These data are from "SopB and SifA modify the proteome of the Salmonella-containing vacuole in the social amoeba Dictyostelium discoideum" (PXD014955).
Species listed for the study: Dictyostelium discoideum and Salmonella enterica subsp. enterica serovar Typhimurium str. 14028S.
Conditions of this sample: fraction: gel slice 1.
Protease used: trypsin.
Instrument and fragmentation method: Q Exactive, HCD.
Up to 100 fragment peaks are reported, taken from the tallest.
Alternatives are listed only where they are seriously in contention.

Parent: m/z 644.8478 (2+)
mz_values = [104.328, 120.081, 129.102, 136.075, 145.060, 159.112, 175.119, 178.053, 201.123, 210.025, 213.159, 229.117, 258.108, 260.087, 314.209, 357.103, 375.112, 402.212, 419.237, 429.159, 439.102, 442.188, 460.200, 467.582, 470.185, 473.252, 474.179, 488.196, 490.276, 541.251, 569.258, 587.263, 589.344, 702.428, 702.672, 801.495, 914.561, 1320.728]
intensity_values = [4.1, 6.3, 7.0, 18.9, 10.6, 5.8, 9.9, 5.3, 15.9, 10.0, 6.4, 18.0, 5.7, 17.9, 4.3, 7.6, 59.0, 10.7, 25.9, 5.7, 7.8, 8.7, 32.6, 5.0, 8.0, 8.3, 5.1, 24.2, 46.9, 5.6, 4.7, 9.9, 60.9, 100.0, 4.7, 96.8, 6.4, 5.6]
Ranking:
- SGDDIVIVAPFR (confidence 99%)
Calculated mass: 1287.6823 Da | Organism: Dictyostelium discoideum | Observed mass: 1287.681 Da | Order not fixed by the main ion series: S1-G2, P10-F11
Explained peaks: 120.081: immonium F | 145.060: b2 | 175.119: y1 | 201.123: int DI-CO | 213.159: int IV | 229.117: int DI | 260.087: b3 | 357.103: b4-H2O | 375.112: b4 | 402.212: y3-NH3 | 419.237: y3 | 460.200: a5 | 470.185: b5-H2O | 473.252: y4-NH3 | 488.196: b5 | 490.276: y4 | 569.258: b6-H2O | 587.263: b6 | 589.344: y5 | 702.428: y6 | 801.495: y7